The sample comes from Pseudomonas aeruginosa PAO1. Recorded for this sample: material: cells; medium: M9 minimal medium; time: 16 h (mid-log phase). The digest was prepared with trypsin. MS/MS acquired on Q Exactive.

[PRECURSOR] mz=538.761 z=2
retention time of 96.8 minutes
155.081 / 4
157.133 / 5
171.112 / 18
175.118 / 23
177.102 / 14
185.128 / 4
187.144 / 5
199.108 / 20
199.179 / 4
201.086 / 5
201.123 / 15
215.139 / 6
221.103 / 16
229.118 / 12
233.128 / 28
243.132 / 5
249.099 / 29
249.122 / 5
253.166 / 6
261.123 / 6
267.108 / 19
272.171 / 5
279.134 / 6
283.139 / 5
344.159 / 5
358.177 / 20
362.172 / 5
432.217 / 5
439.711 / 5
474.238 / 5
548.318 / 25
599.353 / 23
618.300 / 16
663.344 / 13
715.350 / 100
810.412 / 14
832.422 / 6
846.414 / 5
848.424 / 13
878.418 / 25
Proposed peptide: TPYPWQER (0.99)
Modifications: none; Matched intensity: 50%; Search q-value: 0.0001
Annotated peaks:
175.118: y1
432.217: y3
618.300: y4
715.350: y5
358.177: y5++
878.418: y6
439.711: y6++
199.108: b2
362.172: b3
344.159: b3-H2O
171.112: a2
233.128: internal-PY-CO
261.123: internal-PY